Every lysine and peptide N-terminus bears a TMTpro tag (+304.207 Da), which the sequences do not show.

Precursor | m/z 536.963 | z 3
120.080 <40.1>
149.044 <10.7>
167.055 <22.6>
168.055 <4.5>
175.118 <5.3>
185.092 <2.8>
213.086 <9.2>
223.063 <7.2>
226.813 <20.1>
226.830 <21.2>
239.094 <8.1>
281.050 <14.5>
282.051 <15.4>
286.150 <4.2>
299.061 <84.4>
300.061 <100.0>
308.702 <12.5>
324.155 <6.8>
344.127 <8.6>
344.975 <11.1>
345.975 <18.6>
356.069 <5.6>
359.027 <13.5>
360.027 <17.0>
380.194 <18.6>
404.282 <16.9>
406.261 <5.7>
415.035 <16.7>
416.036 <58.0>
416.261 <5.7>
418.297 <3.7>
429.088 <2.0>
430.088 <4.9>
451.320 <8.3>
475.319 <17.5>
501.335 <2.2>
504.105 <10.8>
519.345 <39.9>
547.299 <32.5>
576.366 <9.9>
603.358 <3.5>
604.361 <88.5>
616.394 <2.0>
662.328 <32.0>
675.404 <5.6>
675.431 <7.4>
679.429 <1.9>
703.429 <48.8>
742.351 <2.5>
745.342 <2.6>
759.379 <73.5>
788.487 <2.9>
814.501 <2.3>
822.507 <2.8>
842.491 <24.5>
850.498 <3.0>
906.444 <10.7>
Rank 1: VAEVFPDMIQR - 99%
Elemental formula: C66[13C]7H118N16[15N]2O20S; Theoretical neutral mass: 1607.8666 Da; Intensity explained: 42%; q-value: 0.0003; Order not fixed by the main ion series: I9-Q10
Peaks accounted for: 175.118 y1 | 416.261 y3 | 547.299 y4 | 662.328 y5 | 759.379 y6 | 380.194 y6++ | 906.444 y7 | 404.282 b1 | 475.319 b2 | 604.361 b3 | 703.429 b4 | 850.498 b5 | 286.150 y2-NH3 | 742.351 y6-NH3 | 576.366 a3 | 675.431 a4 | 822.507 a5 | 344.127 int PDM | 120.080 F immonium

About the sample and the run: The enzyme used for digestion was trypsin. The mass spectrometer was Orbitrap Fusion Lumos.